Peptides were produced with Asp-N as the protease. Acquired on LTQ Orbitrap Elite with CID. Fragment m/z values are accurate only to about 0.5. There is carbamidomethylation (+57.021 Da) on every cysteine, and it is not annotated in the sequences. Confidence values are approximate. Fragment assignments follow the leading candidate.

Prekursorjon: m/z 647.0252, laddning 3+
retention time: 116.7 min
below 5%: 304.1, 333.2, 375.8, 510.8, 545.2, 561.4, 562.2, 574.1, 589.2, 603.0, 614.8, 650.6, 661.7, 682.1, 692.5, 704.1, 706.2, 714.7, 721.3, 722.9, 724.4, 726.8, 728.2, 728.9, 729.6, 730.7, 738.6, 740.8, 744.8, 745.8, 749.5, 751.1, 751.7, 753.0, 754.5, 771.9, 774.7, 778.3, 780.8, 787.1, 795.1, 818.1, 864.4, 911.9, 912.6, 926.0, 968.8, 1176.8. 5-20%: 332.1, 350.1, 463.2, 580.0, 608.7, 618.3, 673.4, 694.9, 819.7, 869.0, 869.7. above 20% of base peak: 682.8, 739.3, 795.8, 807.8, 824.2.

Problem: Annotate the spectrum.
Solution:
* 749.5 = y6
* 864.4 = y7
* 561.4 = y9++
* 618.3 = y10++
* 682.8 = y11++
* 739.3 = y12++
* 795.8 = y13++
* 869.0 = y14++
* 580.0 = y14+++
* 912.6 = y15++
* 350.1 = b3
* 463.2 = b4
* 332.1 = b3-H2O

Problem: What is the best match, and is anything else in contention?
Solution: DSFLIEITRDVLRYKA - very high, 99%